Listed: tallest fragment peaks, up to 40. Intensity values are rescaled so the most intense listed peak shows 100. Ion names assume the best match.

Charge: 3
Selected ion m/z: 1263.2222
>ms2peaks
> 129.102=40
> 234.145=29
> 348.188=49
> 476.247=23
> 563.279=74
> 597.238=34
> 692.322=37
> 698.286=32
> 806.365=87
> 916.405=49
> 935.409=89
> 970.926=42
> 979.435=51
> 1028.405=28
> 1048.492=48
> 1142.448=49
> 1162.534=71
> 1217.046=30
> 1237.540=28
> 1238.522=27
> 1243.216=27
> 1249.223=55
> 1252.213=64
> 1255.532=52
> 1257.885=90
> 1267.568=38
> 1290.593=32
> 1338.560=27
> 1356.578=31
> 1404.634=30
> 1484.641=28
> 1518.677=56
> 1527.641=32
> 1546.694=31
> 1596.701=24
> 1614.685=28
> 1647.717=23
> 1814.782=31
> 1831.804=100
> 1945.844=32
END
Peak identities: 1831.804 = y16; 935.409 = y8; 806.365 = y7; 563.279 = y5; 1162.534 = y10; 1518.677 = y13; 348.188 = y3; 916.405 = y16++; 1048.492 = y9; 129.102 = y1-H2O; 1267.568 = y23++; 692.322 = y6; 698.286 = b13-NH3++; 1290.593 = y11; 1945.844 = y17; 1814.782 = y16-NH3; 1217.046 = y22++; 1404.634 = y12; 234.145 = y2; 1338.560 = b12-NH3; 476.247 = y4; 1647.717 = y14
Best candidate: (+42.01)-NTSNHTNSENLTGNSTKNPSENNQNLENESQNSK
Assignment confidence: near certain, 99%
Modified residues: acetylation on the N-terminus
Precursor mass error: -2.7 ppm
Intensity explained: 59%
Observed mass: 3786.645 Da

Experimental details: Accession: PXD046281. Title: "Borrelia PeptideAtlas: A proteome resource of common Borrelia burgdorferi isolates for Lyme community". Species: Borreliella burgdorferi. The sample: run type: fraction series; strain: B31-5A4; extract: total proteome, high pH reversed-phase fractionation; fraction: fraction 7.